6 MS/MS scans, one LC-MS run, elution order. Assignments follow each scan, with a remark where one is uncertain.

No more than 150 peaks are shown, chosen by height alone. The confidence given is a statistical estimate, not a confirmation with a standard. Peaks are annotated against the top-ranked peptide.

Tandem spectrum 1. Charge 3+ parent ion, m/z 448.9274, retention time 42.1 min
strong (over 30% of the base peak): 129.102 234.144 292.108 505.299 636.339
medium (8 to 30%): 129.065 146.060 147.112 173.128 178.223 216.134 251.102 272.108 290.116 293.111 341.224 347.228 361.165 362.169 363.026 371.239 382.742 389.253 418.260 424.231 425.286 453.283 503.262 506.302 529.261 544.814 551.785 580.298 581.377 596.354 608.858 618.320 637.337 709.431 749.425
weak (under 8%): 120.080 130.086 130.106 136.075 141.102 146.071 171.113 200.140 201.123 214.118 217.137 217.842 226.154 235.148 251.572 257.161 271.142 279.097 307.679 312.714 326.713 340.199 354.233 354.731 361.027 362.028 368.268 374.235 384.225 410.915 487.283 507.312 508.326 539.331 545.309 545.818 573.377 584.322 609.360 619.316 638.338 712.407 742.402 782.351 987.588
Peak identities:
ion	m/z
y1	147.11
y2	234.14
y3	347.23
y4	418.26
y5	505.30
y6	636.34
y7	749.43
y9^2	544.81
y10^2	608.86
b2	129.07
b3	257.16
b5	596.35
b6	709.43
y1-H2O	129.10
y1-NH3	130.09
y2-H2O	216.13
y4-NH3^2	201.12
y5-H2O	487.28
y6-H2O	618.32
y6-NH3	619.32
b3-H2O^2	120.08
int. MSA-H2O	272.11
int. MSA	290.12
int. PK[GG]L	453.28
int. AKPK[GG]	539.33
int. KPK[GG]L	581.38
int. PK[GG]LM	584.32
y1-H2O isotope	130.11
y2 isotope	235.15
y5 isotope	506.30
y10^2 isotope	609.36
y6 isotope	637.34
y6 2nd isotope	638.34
Possible peptides:
* GAKPK[GG]LMSAISK (confidence 98%)
Precursor mass error: +0.6 ppm | Explained intensity: 51% | Cleavages seen: 9 of 11

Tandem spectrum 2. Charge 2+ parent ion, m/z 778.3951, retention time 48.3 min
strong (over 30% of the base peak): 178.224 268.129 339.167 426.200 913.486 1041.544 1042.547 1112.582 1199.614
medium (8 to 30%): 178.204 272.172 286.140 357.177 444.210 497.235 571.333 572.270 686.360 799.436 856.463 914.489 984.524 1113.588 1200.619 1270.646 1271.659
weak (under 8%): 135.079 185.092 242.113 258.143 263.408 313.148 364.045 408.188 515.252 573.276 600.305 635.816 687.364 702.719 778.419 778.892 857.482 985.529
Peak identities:
ion	m/z
y2	272.17
y4	571.33
y5	686.36
y6	799.44
y7	856.46
y8	913.49
y9	984.52
y10	1041.54
y11	1112.58
y12	1199.61
y12^2	600.31
y13	1270.65
b2	185.09
b3	286.14
b4	357.18
b5	444.21
b6	515.25
b7	572.27
b3-H2O	268.13
b4-H2O	339.17
b5-H2O	426.20
b6-H2O	497.24
a3	258.14
b7 isotope	573.28
y5 isotope	687.36
y8 isotope	914.49
y9 isotope	985.53
y10 isotope	1042.55
y11 isotope	1113.59
y12 isotope	1200.62
y13 isotope	1271.66
Possible peptides:
* [Acetyl]-AATASAGAGGIDGK[GG]PR (confidence 99%)
Precursor mass error: +0.4 ppm | Explained intensity: 88% | Cleavages seen: 12 of 15

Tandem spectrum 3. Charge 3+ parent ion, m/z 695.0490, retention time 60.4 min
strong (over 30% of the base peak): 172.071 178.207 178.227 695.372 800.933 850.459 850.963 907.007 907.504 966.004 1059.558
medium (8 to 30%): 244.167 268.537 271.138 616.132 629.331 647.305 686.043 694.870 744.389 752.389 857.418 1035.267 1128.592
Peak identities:
ion	m/z
y12^2	744.39
y13^2	800.93
y14^2	850.46
y15^2	907.01
b2	172.07
b3	271.14
y14^2 isotope	850.96
y15^2 isotope	907.50
Possible peptides:
* GNVLVLSQHKFASNVVEK[GG] (confidence 75%)
* GNVLVLSQHK[GG]FASNVVEK (confidence 15%)

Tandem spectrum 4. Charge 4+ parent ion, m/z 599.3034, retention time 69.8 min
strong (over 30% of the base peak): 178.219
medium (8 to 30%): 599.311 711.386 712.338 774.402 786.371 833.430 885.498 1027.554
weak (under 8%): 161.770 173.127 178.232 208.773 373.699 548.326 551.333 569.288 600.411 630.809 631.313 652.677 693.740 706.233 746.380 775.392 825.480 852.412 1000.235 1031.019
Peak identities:
ion	m/z
y6	885.50
y9^2	630.81
y10^2	712.34
b5	548.33
b6	711.39
parent^4	599.31
y9^2 isotope	631.31
Possible peptides:
* THPVLYLFYEDMKENPK[GG]R (confidence 50%)
* THPVLYLFYEDMK[GG]ENPKR (confidence 40%)

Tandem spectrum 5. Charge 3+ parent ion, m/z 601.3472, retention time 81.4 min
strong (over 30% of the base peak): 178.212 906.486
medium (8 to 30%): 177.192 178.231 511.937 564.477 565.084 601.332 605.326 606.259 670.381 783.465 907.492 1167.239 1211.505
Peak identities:
ion	m/z
y4	605.33
y7	906.49
b6	670.38
b7	783.47
y7 isotope	907.49
Possible peptides:
* LKGLEELISTLK[GG]DTK (confidence 85%)
Precursor mass error: +0.1 ppm | Explained intensity: 34% | Cleavages seen: 4 of 14

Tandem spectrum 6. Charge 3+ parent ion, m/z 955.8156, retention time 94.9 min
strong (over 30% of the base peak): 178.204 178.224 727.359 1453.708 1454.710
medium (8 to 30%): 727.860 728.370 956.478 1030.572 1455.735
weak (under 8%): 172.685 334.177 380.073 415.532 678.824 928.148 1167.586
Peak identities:
ion	m/z
y10^2	678.82
y11	1453.71
y11^2	727.36
b3	334.18
y11^2 isotope	727.86
y11 isotope	1454.71
Possible peptides:
* GYLFLLSPYQMVPPYEYQTAK[GG]SR (confidence 60%)

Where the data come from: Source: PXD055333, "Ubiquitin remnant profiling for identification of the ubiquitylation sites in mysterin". The sample originates from Homo sapiens. Sample conditions: strain: HEK293T; material: cells; genotype: mysterin RZ finger mutant (H4509A) overexpression; extract: K-ε-GG ubiquitin remnant peptide enrichment. The digestion used trypsin. Fragment spectra were generated by HCD and measured on Orbitrap Fusion Lumos.